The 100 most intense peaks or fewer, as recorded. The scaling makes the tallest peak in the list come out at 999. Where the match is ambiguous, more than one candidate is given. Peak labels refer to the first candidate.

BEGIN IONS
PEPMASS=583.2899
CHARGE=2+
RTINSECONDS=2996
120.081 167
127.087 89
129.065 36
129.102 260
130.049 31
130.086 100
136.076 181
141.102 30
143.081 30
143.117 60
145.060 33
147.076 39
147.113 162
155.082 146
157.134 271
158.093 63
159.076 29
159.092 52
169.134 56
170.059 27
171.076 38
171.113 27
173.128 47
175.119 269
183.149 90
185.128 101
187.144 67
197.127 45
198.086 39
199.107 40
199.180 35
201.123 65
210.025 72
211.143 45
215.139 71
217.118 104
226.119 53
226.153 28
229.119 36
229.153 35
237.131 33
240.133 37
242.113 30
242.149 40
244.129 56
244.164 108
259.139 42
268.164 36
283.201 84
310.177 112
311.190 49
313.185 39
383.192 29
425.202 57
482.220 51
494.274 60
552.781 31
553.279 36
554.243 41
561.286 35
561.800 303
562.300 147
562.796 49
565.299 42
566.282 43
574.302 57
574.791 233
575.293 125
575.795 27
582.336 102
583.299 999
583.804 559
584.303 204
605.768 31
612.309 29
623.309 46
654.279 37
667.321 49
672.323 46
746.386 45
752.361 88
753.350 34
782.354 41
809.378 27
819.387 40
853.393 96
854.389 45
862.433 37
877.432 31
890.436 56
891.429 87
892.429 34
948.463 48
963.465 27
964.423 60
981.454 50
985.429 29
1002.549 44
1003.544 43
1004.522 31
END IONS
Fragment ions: 147.113 y1, 310.177 y2, 425.202 y3, 554.243 y4, 667.321 y5, 782.354 y6, 853.393 y7, 981.454 y8, 185.128 b2, 313.185 b3, 129.102 y1-H2O, 130.086 y1-NH3, 964.423 y8-NH3, 482.220 b5-NH3, 157.134 a2, 136.076 Imm-Y, 854.389 y7 13C
Likeliest peptide: ALQADIEDYK
Conf.: high, 99%
Elemental formula: C51H80N12O19
Share of listed intensity explained: 21%
Protein match: Multidrug resistance protein (CDR1, A0ABP0DS78)
Residues: 473-482
Observed mass: 1164.565 Da

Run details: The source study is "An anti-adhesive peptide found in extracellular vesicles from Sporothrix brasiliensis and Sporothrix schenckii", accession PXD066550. Material from Sporothrix sp. was analysed. The proteins were cleaved with trypsin. Which instrument and fragmentation? Orbitrap Exploris 480 and HCD.